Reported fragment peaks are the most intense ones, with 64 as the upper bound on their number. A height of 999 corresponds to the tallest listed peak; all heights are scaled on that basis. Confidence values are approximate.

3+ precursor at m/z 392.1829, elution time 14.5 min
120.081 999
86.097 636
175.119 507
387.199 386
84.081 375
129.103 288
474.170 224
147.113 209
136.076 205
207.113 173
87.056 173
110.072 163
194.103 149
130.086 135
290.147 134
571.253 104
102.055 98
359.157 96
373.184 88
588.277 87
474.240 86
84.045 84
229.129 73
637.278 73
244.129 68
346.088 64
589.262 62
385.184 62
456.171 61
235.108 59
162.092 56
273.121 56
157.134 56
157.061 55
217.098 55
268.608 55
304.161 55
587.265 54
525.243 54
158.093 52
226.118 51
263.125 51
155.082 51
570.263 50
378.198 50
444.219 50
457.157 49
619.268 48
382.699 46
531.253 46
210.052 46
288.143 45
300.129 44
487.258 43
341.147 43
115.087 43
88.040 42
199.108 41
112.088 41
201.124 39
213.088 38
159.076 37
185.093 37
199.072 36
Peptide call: KDDDLNSPDR, 99%
Modified residues: none; Formula: C46H75N15O21; Precursor mass error: +0.6 ppm; Matched intensity: 44%; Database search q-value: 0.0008; Taxon: Caenorhabditis elegans; Neutral mass: 1173.527 Da
Peaks accounted for: immonium K-17 (84.081) | immonium L/I (86.097) | immonium N (87.056) | immonium D (88.040) | immonium R-17 (112.088) | y1-17 (158.093) | y1 (175.119) | y3^2 (194.103) | b2-18 (226.118) | b2 (244.129) | y2-17 (273.121) | y2 (290.147) | b3-18 (341.147) | int. DDD (346.088) | b3 (359.157) | y3 (387.199) | b4-18 (456.171) | b4-17 (457.157) | y5-18 (570.263) | y5-17 (571.253) | b5 (587.265) | y5 (588.277)

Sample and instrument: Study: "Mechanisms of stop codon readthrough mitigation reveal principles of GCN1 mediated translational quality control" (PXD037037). Species listed for the study: Caenorhabditis elegans and Homo sapiens. The peptides result from digestion with trypsin. Spectra were acquired by HCD fragmentation; the instrument was Q Exactive HF.